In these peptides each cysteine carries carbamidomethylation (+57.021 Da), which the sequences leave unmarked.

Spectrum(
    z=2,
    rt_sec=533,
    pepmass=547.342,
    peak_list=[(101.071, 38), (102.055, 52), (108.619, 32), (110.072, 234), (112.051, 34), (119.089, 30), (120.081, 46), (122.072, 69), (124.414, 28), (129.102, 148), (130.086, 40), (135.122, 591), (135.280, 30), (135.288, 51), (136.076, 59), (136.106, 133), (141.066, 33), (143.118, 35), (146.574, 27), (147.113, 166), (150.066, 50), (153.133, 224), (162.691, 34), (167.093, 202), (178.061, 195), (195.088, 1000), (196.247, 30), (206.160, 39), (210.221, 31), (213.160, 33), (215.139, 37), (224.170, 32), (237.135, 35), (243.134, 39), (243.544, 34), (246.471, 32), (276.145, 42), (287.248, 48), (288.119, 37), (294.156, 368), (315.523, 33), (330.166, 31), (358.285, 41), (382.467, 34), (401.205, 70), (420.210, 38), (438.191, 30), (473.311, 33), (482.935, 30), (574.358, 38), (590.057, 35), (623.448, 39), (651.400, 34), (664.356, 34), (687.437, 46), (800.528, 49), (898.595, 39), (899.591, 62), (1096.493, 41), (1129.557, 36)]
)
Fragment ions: 153.133: y1 | 287.248: y2 | 358.285: y3 | 473.311: y4 | 574.358: y5 | 687.437: y6 | 800.528: y7 | 899.591: y8 | 195.088: b2 | 294.156: b3 | 135.122: y1-H2O | 136.106: y1-NH3 | 276.145: b3-H2O | 167.093: a2 | 206.160: int. AK[Label:13C(6)] | 213.160: int. VI | 215.139: int. LT | 237.135: int. HV | 288.119: int. TDA | 330.166: int. LTD | 401.205: int. LTDA | 110.072: Imm-H
Top candidate: GHVILTDAK[Label:13C(6)]K[Label:13C(6)]
Estimated confidence: secure, 99%
Calculated mass: 1092.6694 Da
Matched intensity: 65%
Source protein: Unconventional myosin-Ia (Myo1a, O88329)
Protein's organism: Mus musculus

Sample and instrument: Material from Mus musculus was analysed. Sample details: treatment: germ-free. The digest was prepared with trypsin. Peptide fragmentation: HCD.